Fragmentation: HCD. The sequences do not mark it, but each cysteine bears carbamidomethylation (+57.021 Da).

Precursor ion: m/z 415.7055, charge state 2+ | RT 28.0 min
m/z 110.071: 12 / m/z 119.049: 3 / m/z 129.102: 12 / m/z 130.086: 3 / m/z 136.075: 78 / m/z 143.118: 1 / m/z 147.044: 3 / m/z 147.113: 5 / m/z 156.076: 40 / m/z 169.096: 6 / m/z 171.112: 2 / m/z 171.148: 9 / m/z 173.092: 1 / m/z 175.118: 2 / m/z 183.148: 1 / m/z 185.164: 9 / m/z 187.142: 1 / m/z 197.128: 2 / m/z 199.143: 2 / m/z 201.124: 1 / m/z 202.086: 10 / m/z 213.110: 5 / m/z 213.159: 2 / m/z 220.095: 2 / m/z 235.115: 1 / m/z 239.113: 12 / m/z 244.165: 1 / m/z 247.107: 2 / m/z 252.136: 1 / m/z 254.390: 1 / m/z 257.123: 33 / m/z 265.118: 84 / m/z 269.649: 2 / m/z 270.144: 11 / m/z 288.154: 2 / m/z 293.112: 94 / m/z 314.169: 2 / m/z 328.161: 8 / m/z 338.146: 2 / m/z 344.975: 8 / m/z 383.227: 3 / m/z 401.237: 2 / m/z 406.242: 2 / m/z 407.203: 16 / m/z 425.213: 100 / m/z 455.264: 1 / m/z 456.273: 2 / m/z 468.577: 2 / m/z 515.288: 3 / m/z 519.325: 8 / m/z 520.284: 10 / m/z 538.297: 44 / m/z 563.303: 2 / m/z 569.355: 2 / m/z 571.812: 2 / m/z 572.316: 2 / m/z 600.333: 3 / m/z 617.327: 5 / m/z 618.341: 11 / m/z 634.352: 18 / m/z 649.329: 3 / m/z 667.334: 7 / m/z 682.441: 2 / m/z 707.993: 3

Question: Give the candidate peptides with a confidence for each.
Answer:
  YEIPATH: near certain

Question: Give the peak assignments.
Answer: Imm-H 110.071, Imm-Y 136.075, y(1) 156.076, internal PA 169.096, internal AT 173.092, y(4)^2 213.110, y(2)-18 239.113, internal PAT-18 252.136, y(2) 257.123, a(2) 265.118, y(5)^2 269.649, internal PAT 270.144, b(2) 293.112, y(3) 328.161, internal IPAT 383.227, y(4)-18 407.203, y(4) 425.213, y(5)-18 520.284, y(5) 538.297, y(6)-18 649.329, y(6) 667.334